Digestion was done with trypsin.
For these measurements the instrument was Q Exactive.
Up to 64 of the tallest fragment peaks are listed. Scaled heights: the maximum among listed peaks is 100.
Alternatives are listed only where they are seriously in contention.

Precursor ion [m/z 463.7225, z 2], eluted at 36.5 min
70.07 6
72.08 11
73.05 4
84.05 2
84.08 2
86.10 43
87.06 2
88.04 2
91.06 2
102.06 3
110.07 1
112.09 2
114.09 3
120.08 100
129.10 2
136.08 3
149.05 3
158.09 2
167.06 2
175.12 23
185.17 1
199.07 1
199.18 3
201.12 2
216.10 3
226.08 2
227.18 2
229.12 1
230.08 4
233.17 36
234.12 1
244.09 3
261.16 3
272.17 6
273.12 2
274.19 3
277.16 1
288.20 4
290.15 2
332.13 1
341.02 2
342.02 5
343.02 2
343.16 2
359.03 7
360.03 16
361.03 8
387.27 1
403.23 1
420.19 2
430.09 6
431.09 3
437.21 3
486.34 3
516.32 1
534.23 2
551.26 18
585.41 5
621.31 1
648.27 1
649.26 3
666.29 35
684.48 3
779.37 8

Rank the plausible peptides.
1. FLDNFDR, 99%

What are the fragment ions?
86.10 -> Imm-L/I | 87.06 -> Imm-N | 88.04 -> Imm-D | 112.09 -> Imm-R-NH3 | 120.08 -> Imm-F | 158.09 -> y1-NH3 | 175.12 -> y1 | 201.12 -> internal LD-CO | 229.12 -> internal LD | 230.08 -> internal DN | 233.17 -> a2 | 261.16 -> b2 | 273.12 -> y2-NH3 | 290.15 -> y2 | 420.19 -> y3-NH3 | 437.21 -> y3 | 534.23 -> y4-NH3 | 551.26 -> y4 | 649.26 -> y5-NH3 | 666.29 -> y5 | 779.37 -> y6
Probably mixed in: NEVVVVLR (2+), giving 244.09 -> b2 | 288.20 -> y2 | 343.16 -> b3 | 387.27 -> y3 | 486.34 -> y4 | 585.41 -> y5 | 684.48 -> y6